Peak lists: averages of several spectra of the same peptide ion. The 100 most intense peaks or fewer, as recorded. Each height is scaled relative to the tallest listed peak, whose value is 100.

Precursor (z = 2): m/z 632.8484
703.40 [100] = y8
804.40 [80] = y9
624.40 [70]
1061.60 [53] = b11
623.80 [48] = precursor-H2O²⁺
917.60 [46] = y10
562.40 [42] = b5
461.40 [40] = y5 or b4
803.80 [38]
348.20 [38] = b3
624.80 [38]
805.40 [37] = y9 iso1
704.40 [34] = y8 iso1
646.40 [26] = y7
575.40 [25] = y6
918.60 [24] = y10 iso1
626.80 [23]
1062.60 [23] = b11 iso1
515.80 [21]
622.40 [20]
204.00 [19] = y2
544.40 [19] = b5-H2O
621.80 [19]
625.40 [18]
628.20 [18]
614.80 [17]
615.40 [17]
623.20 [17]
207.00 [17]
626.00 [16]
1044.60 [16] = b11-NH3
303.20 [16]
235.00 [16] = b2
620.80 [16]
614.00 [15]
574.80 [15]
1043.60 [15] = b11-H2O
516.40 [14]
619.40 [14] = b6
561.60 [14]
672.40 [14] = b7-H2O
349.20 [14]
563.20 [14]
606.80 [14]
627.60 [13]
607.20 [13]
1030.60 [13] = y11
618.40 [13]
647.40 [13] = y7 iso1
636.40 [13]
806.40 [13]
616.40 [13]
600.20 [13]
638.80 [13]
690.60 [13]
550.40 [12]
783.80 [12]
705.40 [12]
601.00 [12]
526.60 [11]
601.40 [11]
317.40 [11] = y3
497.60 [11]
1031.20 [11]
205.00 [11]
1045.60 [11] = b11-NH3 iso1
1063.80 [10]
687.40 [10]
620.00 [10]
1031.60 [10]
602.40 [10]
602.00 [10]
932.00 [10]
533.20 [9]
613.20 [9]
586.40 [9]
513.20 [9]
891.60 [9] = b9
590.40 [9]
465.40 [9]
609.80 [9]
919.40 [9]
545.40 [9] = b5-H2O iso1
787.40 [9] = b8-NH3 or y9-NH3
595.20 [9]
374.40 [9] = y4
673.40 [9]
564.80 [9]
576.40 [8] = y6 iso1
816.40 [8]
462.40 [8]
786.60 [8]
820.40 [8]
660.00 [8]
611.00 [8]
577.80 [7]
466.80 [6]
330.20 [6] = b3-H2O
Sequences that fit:
1) SFIITGANSGIGK [99%]
Formula: C56H93N15O18 | Monoisotopic mass: 1263.6823 Da | Residues whose order the peaks leave open: S1-F2, N8-S9, G12-K13

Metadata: Derived from Danio rerio. Which fragmentation method? CID. Fragment tolerance: 0.5 m/z.